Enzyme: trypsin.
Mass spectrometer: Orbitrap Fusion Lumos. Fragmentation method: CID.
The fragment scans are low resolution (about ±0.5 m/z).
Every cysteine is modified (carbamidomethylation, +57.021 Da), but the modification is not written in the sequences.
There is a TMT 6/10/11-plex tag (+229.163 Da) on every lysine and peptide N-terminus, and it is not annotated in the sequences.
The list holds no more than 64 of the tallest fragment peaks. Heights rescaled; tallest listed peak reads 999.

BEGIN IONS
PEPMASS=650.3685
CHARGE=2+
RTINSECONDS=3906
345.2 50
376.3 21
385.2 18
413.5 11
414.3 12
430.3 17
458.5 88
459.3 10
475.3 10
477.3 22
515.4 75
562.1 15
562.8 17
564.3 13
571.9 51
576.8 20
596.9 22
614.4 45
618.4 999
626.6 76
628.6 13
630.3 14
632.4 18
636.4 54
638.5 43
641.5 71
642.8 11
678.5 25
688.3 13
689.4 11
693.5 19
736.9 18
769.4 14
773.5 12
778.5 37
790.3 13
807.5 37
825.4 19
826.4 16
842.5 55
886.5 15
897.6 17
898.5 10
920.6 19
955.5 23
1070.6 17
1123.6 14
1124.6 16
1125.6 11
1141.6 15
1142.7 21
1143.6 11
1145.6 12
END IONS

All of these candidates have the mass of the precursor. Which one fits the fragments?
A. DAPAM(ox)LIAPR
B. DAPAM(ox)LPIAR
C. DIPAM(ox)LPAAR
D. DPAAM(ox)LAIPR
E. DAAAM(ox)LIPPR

C: DIPAM(ox)LPAAR.

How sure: 99%
Interpreted peaks: 345.2 is b1; 458.5 is b2; 459.3 is b2 isotope; 641.5 is precursor-H2O++; 842.5 is y8